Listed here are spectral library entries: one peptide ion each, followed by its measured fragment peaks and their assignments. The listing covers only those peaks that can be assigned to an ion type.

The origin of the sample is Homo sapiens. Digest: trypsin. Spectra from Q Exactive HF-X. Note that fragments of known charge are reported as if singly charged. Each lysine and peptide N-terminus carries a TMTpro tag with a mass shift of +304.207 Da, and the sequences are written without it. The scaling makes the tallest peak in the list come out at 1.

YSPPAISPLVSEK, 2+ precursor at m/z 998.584
```text
185.092 [0.07] "internal SP"
266.150 [0.14] "internal PPA"
305.214 [0.36] "tag ion"
353.182 [0.09] "internal SPPA"
379.234 [0.21] "internal PPAI"
440.283 [0.37] "a_1"
451.320 [0.48] "y_1"
466.267 [0.31] "internal PPAIS"
468.278 [0.89] "b_1"
527.316 [0.17] "a_2"
537.300 [0.13] "b_2-H2O"
555.311 [1.00] "b_2"
580.364 [0.18] "y_2"
634.353 [0.07] "b_3-H2O"
667.395 [0.61] "y_3"
766.464 [0.21] "y_4"
792.459 [0.09] "a_5"
820.453 [0.33] "b_5"
905.545 [0.07] "a_6"
933.538 [0.30] "b_6"
976.601 [0.63] "y_6"
1020.570 [0.24] "b_7"
1063.633 [0.46] "y_7"
1176.718 [0.09] "y_8"
1230.705 [0.07] "b_9"
1344.807 [0.16] "y_10"
1441.860 [0.70] "y_11"
1528.891 [0.09] "y_12"
1996.168 [0.26] "precursor"
```
Chance of being right: 0.99

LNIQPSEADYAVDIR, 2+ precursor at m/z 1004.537
```text
136.076 [0.02] "imm Y"
158.093 [0.03] "y_1-NH3"
175.119 [0.18] "y_1"
271.177 [0.05] "y_2-NH3"
288.203 [1.00] "y_2"
296.125 [0.01] "internal PSE-H2O"
305.214 [0.09] "tag ion"
314.135 [0.01] "internal PSE"
350.135 [0.01] "internal ADY"
385.172 [0.02] "internal PSEA"
386.204 [0.02] "y_3-NH3"
390.304 [0.10] "a_1"
403.231 [0.03] "y_3"
418.300 [0.18] "b_1"
500.200 [0.06] "internal PSEAD"
504.349 [0.03] "a_2"
532.344 [0.24] "b_2"
573.337 [0.02] "y_5"
617.433 [0.08] "a_3"
645.427 [0.15] "b_3"
663.264 [0.02] "internal PSEADY"
736.400 [0.31] "y_6"
745.492 [0.05] "a_4"
756.458 [0.01] "b_4-NH3"
773.487 [0.25] "b_4"
922.465 [0.03] "y_8"
1086.614 [0.01] "b_7"
1138.538 [0.02] "y_10"
1217.580 [0.01] "y_11-H2O"
1235.592 [0.23] "y_11"
1272.681 [0.03] "b_9"
1346.630 [0.05] "y_12-NH3"
1363.651 [0.03] "y_12"
1476.734 [0.04] "y_13"
1573.756 [0.01] "y_14-NH3"
1703.861 [0.02] "b_13-NH3"
1720.875 [0.02] "b_13"
```
Chance of being right: 0.99

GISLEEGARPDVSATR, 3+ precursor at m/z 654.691
```text
112.087 [0.11] "imm R-NH3"
158.093 [0.18] "y_1-NH3"
175.119 [0.73] "y_1"
201.123 [0.06] "internal IS"
213.087 [0.08] "internal PD"
259.140 [0.15] "y_2-NH3"
276.167 [0.07] "y_2"
312.155 [0.05] "internal PDV"
362.236 [0.09] "b_1"
434.236 [0.12] "y_4"
442.733 [0.07] "y_8-NH3(2+)"
447.326 [0.05] "a_2"
475.321 [0.14] "b_2"
533.305 [0.94] "y_5"
544.342 [0.08] "b_3-H2O"
562.353 [0.26] "b_3"
648.331 [0.05] "y_6"
675.437 [0.18] "b_4"
728.360 [0.06] "y_7-NH3"
745.385 [0.78] "y_7"
804.480 [0.17] "b_5"
884.457 [0.06] "y_8-NH3"
933.522 [0.05] "b_6"
1012.519 [0.22] "y_10-NH3"
1029.542 [0.57] "y_10"
1140.576 [0.05] "y_11-H2O"
1141.559 [0.16] "y_11-NH3"
1158.587 [0.39] "y_11"
1270.612 [0.18] "y_12-NH3"
1383.686 [0.10] "y_13-NH3"
1400.712 [0.06] "y_13"
1429.762 [0.32] "b_11"
1470.719 [0.18] "y_14-NH3"
1487.743 [0.06] "y_14"
1597.850 [0.05] "b_13-H2O"
1615.863 [0.10] "b_13"
1658.908 [0.09] "a_14"
1686.899 [0.08] "b_14"
1962.058 [1.00] "precursor"
```
Chance of being right: 0.99

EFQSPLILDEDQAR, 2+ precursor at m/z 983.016
```text
120.081 [0.21] "imm F"
158.092 [0.09] "y_1-NH3"
175.119 [0.66] "y_1"
246.156 [0.10] "y_2"
305.214 [0.47] "tag ion"
374.215 [1.00] "y_3"
406.263 [0.17] "a_1"
434.257 [0.43] "b_1"
489.241 [0.15] "y_4"
553.333 [0.07] "a_2"
581.327 [0.20] "b_2"
618.284 [0.94] "y_5"
681.392 [0.10] "a_3"
709.386 [0.41] "b_3"
778.407 [0.08] "b_4-H2O"
796.417 [0.34] "b_4"
846.396 [0.08] "y_7"
847.403 [0.08] "y_7 iso1"
959.479 [0.07] "y_8"
1006.555 [0.26] "b_6"
1169.618 [0.39] "y_10"
1256.646 [0.24] "y_11"
```
Chance of being right: 0.99

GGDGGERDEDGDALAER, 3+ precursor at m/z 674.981
```text
112.087 [0.10] "imm R-NH3"
158.093 [0.14] "y_1-NH3"
175.119 [0.86] "y_1"
201.087 [0.09] "internal AE"
287.136 [0.09] "y_2-NH3"
358.172 [0.07] "y_3-NH3"
375.199 [0.10] "y_3"
488.284 [0.11] "y_4"
534.285 [0.23] "b_3"
559.320 [0.78] "y_5"
591.306 [0.09] "b_4"
623.788 [0.09] "y_11(2+)"
646.787 [0.32] "b_10(2+)"
648.326 [0.09] "b_5"
731.369 [0.65] "y_7"
732.811 [0.26] "b_12(2+)"
824.872 [0.07] "b_14(2+)"
846.396 [0.22] "y_8"
924.912 [0.10] "b_16(2+)"
957.431 [0.07] "y_9-H2O"
975.439 [0.12] "y_9"
1031.469 [0.07] "b_8-NH3"
1090.463 [0.13] "y_10"
1489.650 [1.00] "y_14"
1535.653 [0.22] "b_13"
2022.925 [0.61] "precursor"
```
Chance of being right: 0.99